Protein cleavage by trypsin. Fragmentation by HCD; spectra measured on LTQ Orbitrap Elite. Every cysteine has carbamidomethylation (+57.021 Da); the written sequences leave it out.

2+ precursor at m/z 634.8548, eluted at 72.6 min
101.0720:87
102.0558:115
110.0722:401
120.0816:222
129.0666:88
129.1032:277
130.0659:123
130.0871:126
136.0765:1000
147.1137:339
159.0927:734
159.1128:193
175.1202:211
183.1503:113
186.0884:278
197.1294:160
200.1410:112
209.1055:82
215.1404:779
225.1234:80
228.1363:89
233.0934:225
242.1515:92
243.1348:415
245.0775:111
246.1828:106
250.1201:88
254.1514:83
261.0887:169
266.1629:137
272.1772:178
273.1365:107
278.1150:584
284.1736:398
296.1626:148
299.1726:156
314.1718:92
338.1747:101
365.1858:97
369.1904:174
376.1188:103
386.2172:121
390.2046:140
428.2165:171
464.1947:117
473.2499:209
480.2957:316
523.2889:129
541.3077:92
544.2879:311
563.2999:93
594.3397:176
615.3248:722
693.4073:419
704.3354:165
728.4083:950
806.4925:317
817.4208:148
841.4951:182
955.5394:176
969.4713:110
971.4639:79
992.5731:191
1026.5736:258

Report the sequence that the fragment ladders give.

For the precursor at m/z 634.8548 in charge state 2+, the neutral mass is 1267.695 Da.

y ions: C-terminus first, starting mass water plus a proton (19.018):
y1 175.1202: +156.1024 = R
y3 386.2172: +211.0970 = maybe N + P; order not shown
y4 473.2499: +87.0327 = S
y5 544.2879: +71.0380 = A
y6 615.3248: +71.0369 = A
y7 728.4083: +113.0835 = L/I
y8 841.4951: +113.0868 = L/I
y9 955.5394: +114.0443 = N
y10 1026.5736: +71.0342 = A
The whole peptide (MH+) lies 242.13 above the last y ion, matching maybe E + L/I, or K + N; order not shown

In the b series, reading runs from the N-terminus and begins at a proton (1.007):
b2 243.1348: +242.1275 = maybe E + L/I, or K + N; order not shown
b3 314.1718: +71.0370 = A
b4 428.2165: +114.0447 = N

What the steps support is (242.1275 Da)ANLLAAS(211.0970 Da)R; they leave the rest open. Any L could be I.

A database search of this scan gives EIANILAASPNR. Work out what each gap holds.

- EI: calculated 242.127, observed 242.1275
- PN: calculated 211.096, observed 211.0970
Whole peptide: calculated 1267.688 Da, measured 1267.695.

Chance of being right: 0.99
Fragment annotation: 102.0558 (a1); 175.1202 (y1); 215.1404 (a2); 225.1234 (b2-H2O); 243.1348 (b2); 296.1626 (b3-H2O); 299.1726 (int(IAN)); 314.1718 (b3); 369.1904 (y3-NH3); 386.2172 (y3); 428.2165 (b4); 473.2499 (y4); 523.2889 (b5-H2O); 544.2879 (y5); 615.3248 (y6); 728.4083 (y7); 841.4951 (y8); 955.5394 (y9); 1026.5736 (y10)
Probably mixed in: YNWIVNPVHK (2+, m/z 635.34): 147.1137 (y1); 278.1150 (b2); 284.1736 (y2); 464.1947 (b3); 480.2957 (y4); 594.3397 (y5); 693.4073 (y6); 806.4925 (y7); 992.5731 (y8)